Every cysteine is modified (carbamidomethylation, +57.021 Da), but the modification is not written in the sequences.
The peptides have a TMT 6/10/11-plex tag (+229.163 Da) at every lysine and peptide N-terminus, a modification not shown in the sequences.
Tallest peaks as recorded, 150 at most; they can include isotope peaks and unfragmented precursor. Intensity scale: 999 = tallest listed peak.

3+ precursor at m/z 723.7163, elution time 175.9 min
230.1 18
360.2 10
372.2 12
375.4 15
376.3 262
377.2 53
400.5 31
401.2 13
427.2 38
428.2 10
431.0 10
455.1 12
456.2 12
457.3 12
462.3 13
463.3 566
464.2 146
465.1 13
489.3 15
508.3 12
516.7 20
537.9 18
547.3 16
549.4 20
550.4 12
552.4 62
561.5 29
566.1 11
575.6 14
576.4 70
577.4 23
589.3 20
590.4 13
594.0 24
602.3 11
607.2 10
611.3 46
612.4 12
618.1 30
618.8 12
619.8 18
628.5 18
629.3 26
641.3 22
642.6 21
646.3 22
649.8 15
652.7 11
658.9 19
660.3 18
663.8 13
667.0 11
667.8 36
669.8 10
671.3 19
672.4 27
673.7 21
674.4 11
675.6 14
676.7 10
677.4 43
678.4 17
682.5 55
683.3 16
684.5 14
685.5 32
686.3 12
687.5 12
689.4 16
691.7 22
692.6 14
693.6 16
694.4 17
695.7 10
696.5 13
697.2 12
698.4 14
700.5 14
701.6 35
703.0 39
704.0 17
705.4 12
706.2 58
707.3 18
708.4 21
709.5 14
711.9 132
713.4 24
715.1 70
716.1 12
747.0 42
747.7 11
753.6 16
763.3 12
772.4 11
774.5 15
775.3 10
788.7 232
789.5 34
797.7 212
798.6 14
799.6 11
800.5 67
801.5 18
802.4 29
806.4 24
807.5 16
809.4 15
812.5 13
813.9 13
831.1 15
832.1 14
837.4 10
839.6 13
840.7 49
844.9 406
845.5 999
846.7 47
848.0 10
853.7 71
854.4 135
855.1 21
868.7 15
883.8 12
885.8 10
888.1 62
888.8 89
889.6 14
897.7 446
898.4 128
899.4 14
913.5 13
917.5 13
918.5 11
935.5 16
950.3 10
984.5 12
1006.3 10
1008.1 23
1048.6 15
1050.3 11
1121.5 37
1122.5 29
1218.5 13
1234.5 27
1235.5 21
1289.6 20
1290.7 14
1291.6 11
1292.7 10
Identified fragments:
376.3: y1+ +K
463.3: y2+ +S
576.4: y3+ +I
677.4: y4+ +T
806.4: y5+ +E
802.4: b5+
1121.5: b8+ +M(ox)TA
561.5: b8++
1234.5: b9+ +L
682.5: b10++ +E
747.0: b11++ +E
797.7: b12++ +T
854.4: b13++ +I
897.7: b14++ +S
844.9: b13-H2O++
888.8: b14-H2O++ or b14-NH3++
377.2: y1+ iso1
464.2: y2+ iso1
577.4: y3+ iso1
678.4: y4+ iso1
1122.5: b8+ iso1
1235.5: b9+ iso1
Ranked matches:
#1 NLSEEM(ox)TALEETISK (confident)
Formula: C86[13C]8H159N19[15N]2O34S
Precursor mass error: -0.8 ppm
Source protein: Myosin, heavy polypeptide 13, skeletal muscle (Myh13, B1AR69)
Residues: 981-995
Organism: Mus musculus
Precursor neutral mass: 2168.127 Da
Stretches of unproven order: N1-E5, M6-A8

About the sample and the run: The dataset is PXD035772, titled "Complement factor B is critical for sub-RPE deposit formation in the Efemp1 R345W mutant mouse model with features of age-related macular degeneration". This sample is of Mus musculus origin. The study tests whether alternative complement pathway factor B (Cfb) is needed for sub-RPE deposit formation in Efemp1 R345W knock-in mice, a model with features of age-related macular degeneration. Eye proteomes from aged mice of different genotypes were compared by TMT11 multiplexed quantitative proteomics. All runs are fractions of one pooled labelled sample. The protease used was trypsin. Instrument used: Orbitrap Fusion Lumos. Fragmentation used: CID. Fragment m/z values are accurate only to about 0.5.